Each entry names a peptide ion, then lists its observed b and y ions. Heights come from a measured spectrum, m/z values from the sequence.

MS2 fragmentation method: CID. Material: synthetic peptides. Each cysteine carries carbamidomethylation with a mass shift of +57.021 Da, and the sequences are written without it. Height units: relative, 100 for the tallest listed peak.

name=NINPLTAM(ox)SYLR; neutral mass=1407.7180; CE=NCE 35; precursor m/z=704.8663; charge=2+
 ProductMz Height (%)        Ion
   228.134         21         b2
   288.203          4         y2
   342.177         14         b3
   439.230          2         b4
   451.266          3         y3
   485.755          1       y8^2
   534.281         16       y9^2
   538.298          8         y4
   552.314          4         b5
   591.303         75      y10^2
   647.845          5      y11^2
   653.362         16         b6
   685.334         13         y5
   724.399          4         b7
   756.371         18         y6
   857.419         21         y7
   871.434          4         b8
   958.466          2         b9
   970.503          4         y8
  1067.555        100         y9
  1121.530          3        b10
  1181.598         46        y10
  1234.614          3        b11
//

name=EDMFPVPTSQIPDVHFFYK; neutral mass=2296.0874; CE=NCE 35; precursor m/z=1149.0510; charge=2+
 ProductMz Height (%)        Ion
   376.117          3         b3
   457.245          5         y3
   523.186          4         b4
   604.313          6         y4
   620.238          2         b5
   690.851          3      y11^2
   719.307         10         b6
   741.372         14         y5
   789.901         44      y13^2
   839.435          1      y14^2
   840.440         20         y6
   887.962         57      y15^2
   917.407          2         b8
   955.467          2         y7
   961.496         24      y16^2
   994.467          2      b17^2
  1004.439          2         b9
  1027.016         26      y17^2
  1052.520         75         y8
  1075.998          5      b18^2
  1084.530          3      y18^2
  1132.498         10        b10
  1165.604         10         y9
  1245.582         13        b11
  1293.663          5        y10
  1380.695         12        y11
  1457.662          4        b13
  1481.742          3        y12
  1556.730          4        b14
  1578.795        100        y13
  1677.864          3        y14
  1693.789          3        b15
  1774.916         16        y15
  1840.857          3        b16
  1987.926          2        b17
//

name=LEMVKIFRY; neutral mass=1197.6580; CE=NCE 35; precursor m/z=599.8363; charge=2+
 ProductMz Height (%)        Ion
   182.081          1         y1
   243.134         44         b2
   338.182         10         y2
   363.719         12       y5^2
   374.174         36         b3
   413.253          4       y6^2
   473.243         15         b4
   478.773        100       y7^2
   485.251         45         y3
   509.299         49       b8^2
   543.294         29       y8^2
   714.422         16         b6
   726.430         91         y5
   825.498         37         y6
   861.490          3         b7
   956.539         30         y7
  1017.591          2         b8
  1085.581          1         y8
//

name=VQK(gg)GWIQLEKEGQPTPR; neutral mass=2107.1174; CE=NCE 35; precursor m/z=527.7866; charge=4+
 ProductMz Height (%)        Ion
   228.134          8         b2
   235.640         10       y4^2
   272.172          4         y2
   299.669          2       y5^2
   347.849          1       y9^3
   357.190          6       b5^2
   373.219          3         y3
   385.544          3      y10^3
   413.732         28       b6^2
   428.230          7      y11^3
   442.251          1      b10^3
   456.749          6       y8^2
   465.925          7      y12^3
   470.272         57         y4
   477.761         18       b7^2
   485.265          2      b11^3
   504.272          3      b12^3
   521.270          5       y9^2
   534.303          4       b8^2
   546.958         13      y14^3
   577.812         47      y10^2
   598.331          4         y5
   612.992          2      b15^3
   627.671        100      y15^3
   641.841         56      y11^2
   645.343          1      b16^3
   655.352          5         y6
   662.872          3      b10^2
   670.357          9      y16^3
   698.383          9      y12^2
   713.373         12         b5
   727.394          7      b11^2
   755.904          5      b12^2
   784.395          2         y7
   819.934          6      y14^2
   826.457         10         b6
   954.516          1         b7
//

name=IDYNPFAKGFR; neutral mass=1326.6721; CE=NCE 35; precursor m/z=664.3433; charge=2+
 ProductMz Height (%)        Ion
   229.118          2         b2
   322.187          1         y2
   379.209         13         y3
   392.182          5         b3
   468.756         48       y8^2
   507.304          1         y4
   550.288        100       y9^2
   578.341          2         y5
   603.277          1         b5
   607.801         11      y10^2
   936.505         45         y8
   949.478          8         b8
  1006.499          1         b9
  1099.568          3         y9
  1153.568          2        b10
//

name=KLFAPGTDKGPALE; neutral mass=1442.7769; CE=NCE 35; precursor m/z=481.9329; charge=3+
 ProductMz Height (%)        Ion
   148.060         23         y1
   261.145         20         y2
   358.211          6       b7^2
   365.193          3       y7^2
   389.255          7         b3
   415.716          9       y8^2
   460.292         40         b4
   492.753          4      y10^2
   508.282          3      b10^2
   528.272          1      y11^2
   557.345          1         b5
   592.327         36      b12^2
   614.351          7         y6
   648.869        100      b13^2
   658.348          3      y13^2
   715.414          1         b7
   729.378          6         y7
   830.425          1         y8
//

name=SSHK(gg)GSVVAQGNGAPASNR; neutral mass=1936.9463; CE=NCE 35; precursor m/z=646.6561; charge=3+
 ProductMz Height (%)        Ion
   272.646          7       y5^2
   312.130          1         b3
   376.194          5         y3
   399.199          2       b7^2
   447.231          3         y4
   448.733          8       b8^2
   484.251         14       b9^2
   486.236          6      y10^2
   521.755         10      y11^2
   544.284        100         y5
   548.281         40      b10^2
   554.268          4         b4
   571.289          3      y12^2
   576.791         20      b11^2
   611.290          5         b5
   615.321         13         y6
   620.823          4      y13^2
   633.813         32      b12^2
   662.324         10      b13^2
   672.342         19         y7
   698.322         83         b6
   746.369          3      b15^2
   781.887          8      b16^2
   786.385         11         y8
   797.390          8         b7
   813.919          2      y16^2
   825.403          6      b17^2
   843.407         21         y9
   882.425          2      b18^2
   896.458         12         b8
   967.496          7         b9
   971.465          4        y10
  1042.502          2        y11
  1095.554          2        b10
  1394.677          2        b14
//

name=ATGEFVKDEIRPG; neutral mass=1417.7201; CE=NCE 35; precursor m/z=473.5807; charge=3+
 ProductMz Height (%)        Ion
   173.092         10         y2
   329.193          4         y3
   343.677          3       y6^2
   359.156          3         b4
   407.725          5       y7^2
   424.711          1       b8^2
   442.277          8         y4
   457.259          6       y8^2
   489.232          4       b9^2
   530.793         14       y9^2
   571.320          3         y5
   595.314         10      y10^2
   605.293          1         b6
   623.825        100      y11^2
   674.349         11      y12^2
   686.347          4         y6
//

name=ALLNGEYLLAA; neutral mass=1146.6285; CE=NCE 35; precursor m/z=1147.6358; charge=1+
 ProductMz Height (%)        Ion
   550.324          5         y5
   761.383         16         b7
   850.430          3         y8
   874.467         36         b8
   987.551         75         b9
  1058.588        100        b10
//

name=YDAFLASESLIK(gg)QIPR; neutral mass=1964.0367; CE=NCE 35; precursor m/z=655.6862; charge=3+
 ProductMz Height (%)        Ion
   257.161          3       y4^2
   272.172         49         y2
   279.098         34         b2
   350.135         24         b3
   378.230         18       y5^2
   385.256         17         y3
   434.772         14       y6^2
   491.314         11       y7^2
   497.203         13         b4
   513.314         46         y4
   534.830          8       y8^2
   599.351         20       y9^2
   610.287         25         b5
   642.867         47      y10^2
   678.386         58      y11^2
   681.324         10         b6
   726.872         10      b12^2
   734.928         75      y12^2
   755.452         24         y5
   768.356          8         b7
   790.901          8      b13^2
   808.462        100      y13^2
   843.981         95      y14^2
   847.443         17      b14^2
   868.536         43         y6
   895.970          4      b15^2
   897.399          6         b8
   901.494         21      y15^2
   981.620          4         y7
   984.431          2         b9
  1068.652          4         y8
  1097.515          5        b10
  1197.695          5         y9
  1210.599          5        b11
//

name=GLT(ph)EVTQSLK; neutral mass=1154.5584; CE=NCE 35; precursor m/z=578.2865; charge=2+
 ProductMz Height (%)        Ion
   171.113          3         b2
   260.197          7         y2
   288.671          1       y5^2
   347.229         40         y3
   352.127          8         b3
   402.727          2       y7^2
   475.287         24         y4
   481.169         12         b4
   493.234          9       y8^2
   549.776        100       y9^2
   675.404         33         y6
   681.286          6         b6
   804.446         19         y7
   809.344         12         b7
   896.376          2         b8
   985.460         13         y8
  1009.460          5         b9
//

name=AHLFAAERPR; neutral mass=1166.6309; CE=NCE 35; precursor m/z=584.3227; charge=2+
 ProductMz Height (%)        Ion
   175.119          6         y1
   209.103         88         b2
   272.172         45         y2
   322.187        100         b3
   350.198          2       y6^2
   423.733         11       y7^2
   428.273         89         y3
   448.741          2       b8^2
   469.256         22         b4
   480.275         52       y8^2
   497.267          7       b9^2
   540.293         55         b5
   548.804         32       y9^2
   557.315         17         y4
   611.330         41         b6
   628.353         30         y5
   699.390         46         y6
   740.373         79         b7
   846.458         73         y7
   896.474         42         b8
   959.542         44         y8
   993.526          8         b9
//

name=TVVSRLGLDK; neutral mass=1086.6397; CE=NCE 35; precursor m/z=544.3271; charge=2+
 ProductMz Height (%)        Ion
   201.123         18         b2
   262.140         11         y2
   300.192          3         b3
   375.224          4         y3
   387.224          1         b4
   394.735          4       y7^2
   413.761          2       b8^2
   432.245         11         y4
   444.269         94       y8^2
   471.274          2       b9^2
   493.803         22       y9^2
   656.409          9         b6
   701.430          8         y6
   713.430          9         b7
   788.462         40         y7
   826.515         25         b8
   887.531        100         y8
   941.541         58         b9
//